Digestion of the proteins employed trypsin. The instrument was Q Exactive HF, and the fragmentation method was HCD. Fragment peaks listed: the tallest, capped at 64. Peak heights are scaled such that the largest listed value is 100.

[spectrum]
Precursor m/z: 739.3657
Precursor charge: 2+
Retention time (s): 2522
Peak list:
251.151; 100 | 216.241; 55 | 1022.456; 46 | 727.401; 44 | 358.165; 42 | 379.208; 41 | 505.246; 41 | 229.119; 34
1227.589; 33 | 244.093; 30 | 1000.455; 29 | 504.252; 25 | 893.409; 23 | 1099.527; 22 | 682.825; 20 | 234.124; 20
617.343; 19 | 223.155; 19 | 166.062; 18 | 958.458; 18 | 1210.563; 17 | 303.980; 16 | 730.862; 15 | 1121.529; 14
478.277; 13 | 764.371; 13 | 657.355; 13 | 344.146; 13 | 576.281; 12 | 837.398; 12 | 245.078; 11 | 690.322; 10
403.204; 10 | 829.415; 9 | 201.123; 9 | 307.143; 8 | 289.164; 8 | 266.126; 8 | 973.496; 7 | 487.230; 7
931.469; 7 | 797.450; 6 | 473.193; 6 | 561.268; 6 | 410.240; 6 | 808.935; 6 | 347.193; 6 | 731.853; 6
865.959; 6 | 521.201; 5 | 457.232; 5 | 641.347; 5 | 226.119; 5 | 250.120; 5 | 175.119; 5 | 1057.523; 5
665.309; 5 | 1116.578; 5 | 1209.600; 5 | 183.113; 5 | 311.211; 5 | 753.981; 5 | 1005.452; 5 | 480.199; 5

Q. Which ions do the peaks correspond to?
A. 307.143 -> y_2 +C(cam)K | 505.246 -> y_4 +PT | 576.281 -> y_5 +A | 690.322 -> y_6 +N | 837.398 -> y_7 +F | 1000.455 -> y_8 +Y | 1099.527 -> y_9 +V | 1227.589 -> y_10 +Q | 682.825 -> y_11++ +H | 251.151 -> b_2 +LH | 379.208 -> b_3 +Q | 478.277 -> b_4 +V | 641.347 -> b_5 +Y | 973.496 -> b_8 +FNA | 487.230 -> y_4-H2O | 1210.563 -> y_10-NH3 | 223.155 -> a_2 | 730.862 -> parent-NH3++ | 266.126 -> internal HQ

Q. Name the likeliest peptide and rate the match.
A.
1) LHQVYFNAPTC(cam)K | almost certain, 99%

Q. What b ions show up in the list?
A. b2, b3, b4, b5 and b8.

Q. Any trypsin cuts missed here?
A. None.

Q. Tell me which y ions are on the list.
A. y2, y4, y5, y6, y7, y8, y9, y10 and y11.

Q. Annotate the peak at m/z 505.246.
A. What appears at m/z 505.246 is y_4, namely the last 4 residues (PTCK), charge 1+.